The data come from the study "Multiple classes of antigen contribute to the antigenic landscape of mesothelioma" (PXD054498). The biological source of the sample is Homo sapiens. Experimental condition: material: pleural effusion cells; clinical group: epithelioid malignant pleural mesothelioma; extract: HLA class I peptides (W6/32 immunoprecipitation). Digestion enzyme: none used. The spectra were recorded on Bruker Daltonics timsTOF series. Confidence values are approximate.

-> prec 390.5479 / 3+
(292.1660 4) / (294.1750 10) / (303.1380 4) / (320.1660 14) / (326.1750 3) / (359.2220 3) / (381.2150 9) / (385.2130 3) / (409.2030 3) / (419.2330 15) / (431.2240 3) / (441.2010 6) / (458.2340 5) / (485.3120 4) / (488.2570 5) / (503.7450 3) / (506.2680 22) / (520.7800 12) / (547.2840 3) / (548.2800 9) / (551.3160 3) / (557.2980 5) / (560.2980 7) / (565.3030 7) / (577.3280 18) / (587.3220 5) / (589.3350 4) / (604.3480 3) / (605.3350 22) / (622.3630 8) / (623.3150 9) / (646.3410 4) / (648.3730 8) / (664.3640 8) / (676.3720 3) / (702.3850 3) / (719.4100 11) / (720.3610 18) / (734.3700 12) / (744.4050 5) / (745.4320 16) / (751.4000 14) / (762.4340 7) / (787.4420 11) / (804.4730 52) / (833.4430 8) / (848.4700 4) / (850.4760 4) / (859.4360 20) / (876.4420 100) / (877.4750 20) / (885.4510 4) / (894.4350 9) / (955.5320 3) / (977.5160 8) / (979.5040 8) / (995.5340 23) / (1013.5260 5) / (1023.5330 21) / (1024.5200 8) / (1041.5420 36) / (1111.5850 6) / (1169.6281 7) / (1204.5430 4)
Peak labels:
b7	876.4420
y8-H2O	995.5340
b5	605.3350
b4	506.2680
b8	1023.5330
b7-NH3	859.4360
b3	419.2330
y6	751.4000
b2	320.1660
y6-NH3	734.3700
y2	294.1750
b6^2	381.2150
y4-NH3	548.2800
b8+i	1024.5200
y7-NH3	833.4430
y5	664.3640
y4	565.3030
precursor	1169.6281
b5-H2O	587.3220
b6-NH3	744.4050
y8	1013.5260
b4-H2O	488.2570
int(SVRD)	458.2340
y7	850.4760
a2	292.1660
b2-NH3	303.1380
y5-H2O	646.3410
a7	848.4700
b8-NH3^2	503.7450
y3	409.2030
y4-H2O	547.2840
Best match: RYVSVRDFK [99%]
Protein: Activated RNA polymerase II transcriptional coactivator p15 (SUB1, P53999)
Residues: 70-78
Species: Homo sapiens
Precursor neutral mass: 1168.622 Da